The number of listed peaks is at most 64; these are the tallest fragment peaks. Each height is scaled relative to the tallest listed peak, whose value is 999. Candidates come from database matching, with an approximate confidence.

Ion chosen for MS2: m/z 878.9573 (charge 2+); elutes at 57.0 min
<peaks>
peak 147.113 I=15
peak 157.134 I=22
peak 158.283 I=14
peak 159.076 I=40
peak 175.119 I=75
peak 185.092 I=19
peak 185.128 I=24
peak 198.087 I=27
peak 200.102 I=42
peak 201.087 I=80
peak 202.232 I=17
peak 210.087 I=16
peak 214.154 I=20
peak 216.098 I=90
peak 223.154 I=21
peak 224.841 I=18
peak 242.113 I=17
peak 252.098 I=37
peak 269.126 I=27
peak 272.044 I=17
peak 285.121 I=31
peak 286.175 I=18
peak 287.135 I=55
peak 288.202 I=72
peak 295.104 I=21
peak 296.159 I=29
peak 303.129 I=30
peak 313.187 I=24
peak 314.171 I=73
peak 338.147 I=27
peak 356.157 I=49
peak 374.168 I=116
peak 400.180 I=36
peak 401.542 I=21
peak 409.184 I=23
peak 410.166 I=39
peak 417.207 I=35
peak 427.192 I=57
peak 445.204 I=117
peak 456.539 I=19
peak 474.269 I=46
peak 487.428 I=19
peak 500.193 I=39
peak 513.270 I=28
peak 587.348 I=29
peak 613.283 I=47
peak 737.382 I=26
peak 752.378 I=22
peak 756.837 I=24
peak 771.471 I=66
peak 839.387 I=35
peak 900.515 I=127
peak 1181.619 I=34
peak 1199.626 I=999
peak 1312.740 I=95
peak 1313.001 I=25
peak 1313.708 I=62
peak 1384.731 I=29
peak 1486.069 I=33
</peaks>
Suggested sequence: ASSQAIPSDEALLGEIR (confidence 95%)
Mass error: -0.1 ppm
Share of listed intensity explained: 76%
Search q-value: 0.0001
Protein: Bifunctional dethiobiotin synthetase/7,8-diamino-pelargonic acid aminotransferase, mitochondrial (MMYC01_204717, A0A175W7V9)
Position in protein: 96-112
Observed mass: 1755.900 Da
Stretches of unproven order: A1-S2, S3-Q4, P7-D9, A11-L12, G14-E15
Identified fragments: 175.119 -> y1 | 288.202 -> y2 | 474.269 -> y4 | 587.348 -> y5 | 771.471 -> y7 | 900.515 -> y8 | 1199.626 -> y11 | 159.076 -> b2 | 374.168 -> b4 | 445.204 -> b5 | 1181.619 -> y11-18 | 356.157 -> b4-18 | 427.192 -> b5-18 | 839.387 -> b9-18 | 417.207 -> a5 | 157.134 -> int. AI-28 | 185.092 -> int. PS | 185.128 -> int. AI | 198.087 -> int. SQ-18 | 200.102 -> int. QA | 201.087 -> int. EA | 216.098 -> int. SQ | 269.126 -> int. SQA-18 | 285.121 -> int. SSQ-18 | 287.135 -> int. SQA | 296.159 -> int. EAL-18 | 303.129 -> int. SSQ | 313.187 -> int. QAI | 314.171 -> int. EAL | 613.283 -> int. PSDEAL

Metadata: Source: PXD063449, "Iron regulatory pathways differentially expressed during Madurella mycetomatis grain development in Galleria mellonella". The material is from Madurella mycetomatis. Madurella mycetomatis grain formation was studied in a Galleria mellonella larval infection model by transcriptomics. Sample details: strain: MM55; material: mycelia; treatment: iron limitation; time: 7 days; medium: iron-deplete yeast nitrogen base with glucose and glutamine, pH 6.5; extract: SDS lysate, FASP tryptic digest. For digestion, trypsin was used. Instrument: Q Exactive, HCD.